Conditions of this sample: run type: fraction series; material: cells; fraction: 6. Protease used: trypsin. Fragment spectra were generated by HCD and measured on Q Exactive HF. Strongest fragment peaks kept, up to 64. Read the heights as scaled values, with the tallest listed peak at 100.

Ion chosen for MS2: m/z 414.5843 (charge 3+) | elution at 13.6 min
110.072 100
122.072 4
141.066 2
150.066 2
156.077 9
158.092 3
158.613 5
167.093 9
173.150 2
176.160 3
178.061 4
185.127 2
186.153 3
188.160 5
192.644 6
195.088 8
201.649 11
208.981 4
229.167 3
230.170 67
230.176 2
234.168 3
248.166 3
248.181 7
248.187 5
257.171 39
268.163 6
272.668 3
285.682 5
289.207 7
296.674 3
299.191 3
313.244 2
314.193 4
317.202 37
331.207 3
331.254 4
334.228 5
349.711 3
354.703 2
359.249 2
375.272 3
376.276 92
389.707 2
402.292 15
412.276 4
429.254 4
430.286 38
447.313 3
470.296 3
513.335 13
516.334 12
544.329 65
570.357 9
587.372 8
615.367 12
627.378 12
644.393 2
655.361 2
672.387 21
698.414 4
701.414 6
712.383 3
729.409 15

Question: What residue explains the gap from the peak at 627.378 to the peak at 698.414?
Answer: A gap of 71.036 fits alanine (A), residue mass 71.037.

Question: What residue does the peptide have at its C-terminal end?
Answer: Lysine (K).

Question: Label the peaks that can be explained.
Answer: imm(H) 110.072, y1 376.276, cleaved tag 230.170, b3 544.329, y2^2 257.171, b2 430.286, b1 317.202, b5 672.387, b6 729.409, a2 402.292, y2 513.335, b4 615.367, y4 627.378, a3 516.334, int(GH-CO) 167.093, y3 570.357, int(GH) 195.088, a4 587.372, a1 289.207, a6 701.414, y3^2 285.682, y5 698.414, b2-H2O 412.276, y4^2 314.193, b6-NH3 712.383, y5^2 349.711, y1-NH3 359.249, a5 644.393, b5-NH3 655.361

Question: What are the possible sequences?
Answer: [TMT6plex]-SINAGGHK[TMT6plex] (99%)

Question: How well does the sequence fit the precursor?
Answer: The m/z should be 414.5837 in theory, so the error is +1.4 ppm.

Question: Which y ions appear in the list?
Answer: y1, y2, y3, y4 and y5.

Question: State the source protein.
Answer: Non-selective voltage-gated ion channel VDAC2 (VDAC2, P45880), residues 278 to 285.